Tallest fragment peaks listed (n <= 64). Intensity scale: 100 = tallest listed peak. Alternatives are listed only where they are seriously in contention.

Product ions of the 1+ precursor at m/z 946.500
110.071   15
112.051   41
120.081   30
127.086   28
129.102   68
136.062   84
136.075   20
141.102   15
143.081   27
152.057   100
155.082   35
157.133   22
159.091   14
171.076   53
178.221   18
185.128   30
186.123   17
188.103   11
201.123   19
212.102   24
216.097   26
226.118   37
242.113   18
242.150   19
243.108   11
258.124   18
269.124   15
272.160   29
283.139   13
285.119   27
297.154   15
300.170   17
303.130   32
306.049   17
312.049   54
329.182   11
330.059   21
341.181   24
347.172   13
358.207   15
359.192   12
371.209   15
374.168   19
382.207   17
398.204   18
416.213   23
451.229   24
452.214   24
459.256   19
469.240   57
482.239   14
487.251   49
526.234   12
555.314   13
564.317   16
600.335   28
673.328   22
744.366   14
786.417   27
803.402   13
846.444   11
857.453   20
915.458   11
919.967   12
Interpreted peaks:
y3	347.172
b2	185.128
b3	272.160
b4	359.192
b5	487.251
b6	600.335
b7	786.417
b8	857.453
y2-H2O	143.081
y7-H2O	744.366
b4-H2O	341.181
b5-H2O	469.240
a2	157.133
a5	459.256
int SSQ-H2O	285.119
int SSQ	303.130
int SQI	329.182
int IWA	371.209
int LSSQ	416.213
Imm-W	159.091
Hits:
1. ALSSQIWAA (near certain, 99%)
Chemical formula: C43H67N11O13; Matched intensity: 31%; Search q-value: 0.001; Protein: Hepcidin (HAMP, P81172); Position in protein: 2-10; Organism: Homo sapiens; Order not shown by the fragments: A1-L2

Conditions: Sample organism: Homo sapiens. Sample conditions: extract: HLA-I bound peptides (immunoprecipitation). The peptides were analyzed without enzymatic digestion. The mass spectrometer used was Orbitrap Fusion Lumos, with HCD as the fragmentation method.